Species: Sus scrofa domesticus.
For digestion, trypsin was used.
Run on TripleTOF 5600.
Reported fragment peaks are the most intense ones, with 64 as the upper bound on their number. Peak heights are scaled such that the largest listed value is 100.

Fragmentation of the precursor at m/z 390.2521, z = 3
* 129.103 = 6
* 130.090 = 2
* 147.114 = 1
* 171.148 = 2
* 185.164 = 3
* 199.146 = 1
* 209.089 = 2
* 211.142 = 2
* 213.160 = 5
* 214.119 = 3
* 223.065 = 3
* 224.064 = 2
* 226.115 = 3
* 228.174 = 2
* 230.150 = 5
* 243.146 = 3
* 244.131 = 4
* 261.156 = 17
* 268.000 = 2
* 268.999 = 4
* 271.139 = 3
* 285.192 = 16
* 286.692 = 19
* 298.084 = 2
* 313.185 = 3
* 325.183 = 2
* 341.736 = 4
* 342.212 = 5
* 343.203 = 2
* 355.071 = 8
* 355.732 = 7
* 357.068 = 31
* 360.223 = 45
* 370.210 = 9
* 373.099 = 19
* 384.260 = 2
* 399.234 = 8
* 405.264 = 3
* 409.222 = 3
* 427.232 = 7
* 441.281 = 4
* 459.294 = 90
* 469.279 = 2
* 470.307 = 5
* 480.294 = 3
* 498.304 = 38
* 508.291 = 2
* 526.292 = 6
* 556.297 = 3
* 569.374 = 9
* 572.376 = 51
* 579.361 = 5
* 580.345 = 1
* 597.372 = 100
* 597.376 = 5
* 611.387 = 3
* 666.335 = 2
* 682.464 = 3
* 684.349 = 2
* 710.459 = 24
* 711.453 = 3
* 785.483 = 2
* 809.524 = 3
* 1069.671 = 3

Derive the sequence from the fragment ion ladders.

Neutral mass 1167.734 Da (precursor m/z 390.2521, 3+).

Here is the y series, read from the C-terminus and starting from water plus a proton (19.018):
y1 147.114: +128.096 = K
y2 261.156: +114.042 = N
y3 360.223: +99.067 = V
y4 459.294: +99.071 = V
y5 572.376: +113.082 = L/I
y(n) 785.483: +213.107 = a gap, perhaps G + R, or N + V
y(n) 1069.671: +284.188 = a gap, perhaps K + R
Subtracting the last y ion from MH+: 99.07 = V

b ladder as read from the N-terminus, with a proton (1.007) as the base:
b2 228.174: +227.167 = a gap, perhaps K + V
b3 285.192: +57.018 = G
b4 384.260: +99.068 = V
b5 441.281: +57.021 = G
b6 498.304: +57.023 = G
b7 597.372: +99.068 = V
b8 710.459: +113.087 = L/I
b9 809.524: +99.065 = V
How far from the last b ion to MH+ minus water? 341.21 = a gap that this step does not resolve

Across the two ladders, b 228.174 to the complement of y 1069.671: 128.10 = K

We match the spectrum to VKGVGGVIVVNK, calculated mass 1167.734 Da. The masses do not tell L from I, so that choice is not read from the ladders.

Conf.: 99%
Ions assigned: y1 (147.114), y2 (261.156), y3 (360.223), y4 (459.294), y4^2+ (230.150), y5 (572.376), y5^2+ (286.692), y8 (785.483), y11 (1069.671), b2 (228.174), b3 (285.192), b4 (384.260), b5 (441.281), b6 (498.304), b7 (597.372), b8 (710.459), b8^2+ (355.732), b9 (809.524), b9^2+ (405.264), y1-H2O (129.103), y2-H2O (243.146), y2-NH3 (244.131), y3-H2O (342.212), y3-NH3 (343.203), b2-NH3 (211.142), b6-H2O (480.294), b7-H2O (579.361), b7-NH3 (580.345), a6 (470.307), a7 (569.374), a8 (682.464), internal VV-CO (171.148), internal VI-CO (185.164), internal VV (199.146), internal VI (213.160), internal VN (214.119), internal GVGG (271.139), internal VVN (313.185)